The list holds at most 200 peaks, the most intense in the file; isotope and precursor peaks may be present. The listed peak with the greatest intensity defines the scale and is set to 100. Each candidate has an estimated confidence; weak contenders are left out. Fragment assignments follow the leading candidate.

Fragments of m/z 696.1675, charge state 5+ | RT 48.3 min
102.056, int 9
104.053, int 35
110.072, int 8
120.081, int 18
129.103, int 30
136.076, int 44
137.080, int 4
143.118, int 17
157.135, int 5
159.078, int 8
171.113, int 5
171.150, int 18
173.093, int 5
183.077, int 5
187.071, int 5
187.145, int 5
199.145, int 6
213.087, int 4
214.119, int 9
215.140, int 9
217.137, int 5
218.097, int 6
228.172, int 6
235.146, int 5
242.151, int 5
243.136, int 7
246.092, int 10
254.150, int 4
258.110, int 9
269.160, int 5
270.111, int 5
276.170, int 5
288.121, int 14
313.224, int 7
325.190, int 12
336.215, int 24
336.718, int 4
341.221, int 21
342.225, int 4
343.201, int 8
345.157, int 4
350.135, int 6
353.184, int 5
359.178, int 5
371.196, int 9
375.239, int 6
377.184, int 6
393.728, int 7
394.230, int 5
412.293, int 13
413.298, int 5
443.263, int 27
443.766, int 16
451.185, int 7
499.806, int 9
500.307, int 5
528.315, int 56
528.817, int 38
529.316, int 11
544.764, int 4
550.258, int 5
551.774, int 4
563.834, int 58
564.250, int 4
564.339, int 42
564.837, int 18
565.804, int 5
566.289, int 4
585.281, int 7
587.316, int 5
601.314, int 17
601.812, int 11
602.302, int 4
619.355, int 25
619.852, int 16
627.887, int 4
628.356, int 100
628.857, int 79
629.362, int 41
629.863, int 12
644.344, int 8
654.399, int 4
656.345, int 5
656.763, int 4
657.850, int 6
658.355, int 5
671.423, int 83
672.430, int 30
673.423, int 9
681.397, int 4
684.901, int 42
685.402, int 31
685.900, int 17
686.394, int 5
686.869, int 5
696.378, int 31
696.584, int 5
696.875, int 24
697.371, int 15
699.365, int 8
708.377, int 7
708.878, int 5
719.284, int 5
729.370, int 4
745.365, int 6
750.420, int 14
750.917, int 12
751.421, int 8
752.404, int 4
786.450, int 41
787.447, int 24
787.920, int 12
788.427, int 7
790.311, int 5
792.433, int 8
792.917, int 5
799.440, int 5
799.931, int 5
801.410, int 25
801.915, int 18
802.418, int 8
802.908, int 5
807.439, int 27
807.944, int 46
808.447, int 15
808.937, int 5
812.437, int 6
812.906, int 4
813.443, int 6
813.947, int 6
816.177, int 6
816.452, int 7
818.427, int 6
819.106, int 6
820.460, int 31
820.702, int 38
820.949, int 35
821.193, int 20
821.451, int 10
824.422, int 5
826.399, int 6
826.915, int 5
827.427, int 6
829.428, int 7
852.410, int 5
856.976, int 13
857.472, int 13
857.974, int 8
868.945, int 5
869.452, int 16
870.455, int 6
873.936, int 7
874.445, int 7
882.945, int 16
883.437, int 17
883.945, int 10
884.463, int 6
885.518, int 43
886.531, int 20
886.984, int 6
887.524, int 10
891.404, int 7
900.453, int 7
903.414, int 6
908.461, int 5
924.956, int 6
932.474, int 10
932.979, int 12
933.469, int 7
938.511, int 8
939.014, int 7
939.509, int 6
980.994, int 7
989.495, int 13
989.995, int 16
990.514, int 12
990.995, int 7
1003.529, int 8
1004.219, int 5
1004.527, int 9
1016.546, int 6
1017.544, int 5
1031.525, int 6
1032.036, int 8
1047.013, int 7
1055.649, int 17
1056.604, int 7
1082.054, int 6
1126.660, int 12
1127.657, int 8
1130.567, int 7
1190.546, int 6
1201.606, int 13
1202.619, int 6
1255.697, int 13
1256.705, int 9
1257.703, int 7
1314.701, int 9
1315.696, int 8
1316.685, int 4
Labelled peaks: 276.170 y2 +TR; 375.239 y3 +V; 671.423 y6 +PAK; 336.215 y6(2+); 786.450 y7 +D; 393.728 y7(2+); 885.518 y8 +V; 443.263 y8(2+); 499.806 y9(2+) +I; 528.315 y10(2+) +G; 1126.660 y11 +A; 563.834 y11(2+); 1255.697 y12 +E; 628.356 y12(2+); 684.901 y13(2+) +I; 750.420 y14(2+) +M; 807.439 y15(2+) +N; 856.976 y16(2+) +V; 938.511 y17(2+) +Y; 1082.054 y20(2+) +TGE; 228.172 b2 +VK; 412.293 b4 +AL; 681.397 b7 +PDG; 812.437 b8 +M; 869.452 b9 +G; 1130.567 b11 +FN; 1201.606 b12 +A; 601.314 b12(2+); 1314.701 b13 +L; 657.850 b13(2+); 708.377 b14(2+) +T; 801.410 b16(2+) +GE; 882.945 b17(2+) +Y; 932.474 b18(2+) +V; 989.495 b19(2+) +N; 654.399 y6-NH3; 619.355 y12-H2O(2+); 699.365 b14-H2O(2+); 873.936 b17-H2O(2+); 980.994 b19-NH3(2+); 143.118 int(GI-CO); 159.078 int(TG); 171.113 int(GI); 187.071 int(GE); 187.145 int(LT-CO); 213.087 int(PD); 214.119 int(VN); 215.140 int(LT); 218.097 int(NM-CO); 242.151 int(AGI); 243.136 int(IE); 246.092 int(NM); 258.110 int(EAG); 270.111 int(PDG); 288.121 int(TGE); 313.224 int(KAL); 341.221 int(AGIV); 343.201 int(ALTG); 350.135 int(GEY); 359.178 int(NMI); 371.196 int(IEAG); 377.184 int(YVN); 451.185 int(TGEY); 102.056 imm(E); 104.053 imm(M); 120.081 imm(F); 136.076 imm(Y); 137.080 imm(Y) isotope; 336.718 y6(2+) isotope; 342.225 int(AGIV) isotope; 394.230 y7(2+) isotope; 413.298 b4 isotope; 443.766 y8(2+) isotope; 500.307 y9(2+) isotope; 528.817 y10(2+) isotope; 529.316 y10(2+) 2nd isotope; 564.339 y11(2+) isotope; 564.837 y11(2+) 2nd isotope; 601.812 b12(2+) isotope; 619.852 y12-H2O(2+) isotope; 628.857 y12(2+) isotope; 629.362 y12(2+) 2nd isotope; 629.863 y12(2+) 3rd isotope; 658.355 b13(2+) isotope; 672.430 y6 isotope; 685.402 y13(2+) isotope; 685.900 y13(2+) 2nd isotope; 708.878 b14(2+) isotope; 750.917 y14(2+) isotope; 751.421 y14(2+) 2nd isotope; 787.447 y7 isotope; 801.915 b16(2+) isotope; 802.418 b16(2+) 2nd isotope; 807.944 y15(2+) isotope; 808.447 y15(2+) 2nd isotope; 813.443 b8 isotope; 857.472 y16(2+) isotope; 857.974 y16(2+) 2nd isotope; 870.455 b9 isotope; 874.445 b17-H2O(2+) isotope; 932.979 b18(2+) isotope; 939.014 y17(2+) isotope; 939.509 y17(2+) 2nd isotope; 989.995 b19(2+) isotope; 1127.657 y11 isotope; 1202.619 b12 isotope; 1256.705 y12 isotope; 1257.703 y12 2nd isotope; 1315.696 b13 isotope
Rank 1: VKALPDGMGFNALTGEYVNMIEAGIVDPAKVTR, probability 99%
Chemical formula: C154H250N40O47S2
Monoisotopic mass: 3475.7843 Da
Error: +4.8 ppm
Intensity explained: 69%
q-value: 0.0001
Protein match: Chaperonin GroEL (groEL, A0A1M6E6S5)
Stretches of unproven order: V1-K2, A3-L4, P5-G7, F10-N11, G15-E16, P28-K30, T32-R33

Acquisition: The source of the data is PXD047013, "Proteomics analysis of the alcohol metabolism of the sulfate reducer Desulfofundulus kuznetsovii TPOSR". The sample comes from Desulfofundulus sp. TPOSR. Conditions of this sample: strain: TPOSR (DSM 110707); genome: GCF_011393055.1; material: cells; treatment: lactate (20 mM) as electron donor; time: mid-exponential phase. Proteolytic enzyme: trypsin. How were the spectra acquired? On Orbitrap Exploris 480, using HCD.